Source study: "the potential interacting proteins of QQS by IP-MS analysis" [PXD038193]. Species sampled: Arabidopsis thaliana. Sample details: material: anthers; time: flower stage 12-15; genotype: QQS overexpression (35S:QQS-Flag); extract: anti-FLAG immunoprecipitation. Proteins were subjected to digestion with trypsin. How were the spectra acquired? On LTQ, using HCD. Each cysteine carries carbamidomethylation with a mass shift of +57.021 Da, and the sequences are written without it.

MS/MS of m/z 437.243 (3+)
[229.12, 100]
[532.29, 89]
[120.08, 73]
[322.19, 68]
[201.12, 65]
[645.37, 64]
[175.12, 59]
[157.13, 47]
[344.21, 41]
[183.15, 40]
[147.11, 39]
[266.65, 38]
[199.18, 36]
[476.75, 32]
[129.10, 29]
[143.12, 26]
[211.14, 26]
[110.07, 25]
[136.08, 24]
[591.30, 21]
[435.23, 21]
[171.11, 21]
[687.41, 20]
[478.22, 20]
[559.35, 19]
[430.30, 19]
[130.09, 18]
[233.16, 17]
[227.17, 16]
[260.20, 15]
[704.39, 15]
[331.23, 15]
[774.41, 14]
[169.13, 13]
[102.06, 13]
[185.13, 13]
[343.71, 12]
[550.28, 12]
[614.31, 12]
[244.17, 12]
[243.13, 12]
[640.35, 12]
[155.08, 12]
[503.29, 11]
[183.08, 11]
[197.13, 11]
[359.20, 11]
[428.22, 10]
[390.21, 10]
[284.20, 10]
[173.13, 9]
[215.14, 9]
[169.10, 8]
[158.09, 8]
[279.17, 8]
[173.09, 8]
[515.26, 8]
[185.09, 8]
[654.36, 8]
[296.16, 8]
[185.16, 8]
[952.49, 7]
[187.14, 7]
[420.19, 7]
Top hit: PLFPSQHLTNR
P(correct): 90%
Chemical formula: C59H92N18O16 | Explained intensity: 22% | Bonds covered: 7 of 10 | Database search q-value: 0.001 | Neutral mass: 1308.707 Da | Residues the ladder does not order: P1-L2, S5-Q6, T9-N10
Fragment assignments: imm. H at 110.07; imm. F at 120.08; y1-NH3 at 158.09; y1 at 175.12; a2 at 183.15; b2 at 211.14; y3 at 390.21; y7^2+ at 428.22; y8^2+ at 476.75; y4 at 503.29; y9^2+ at 550.28; y5 at 640.35; y8 at 952.49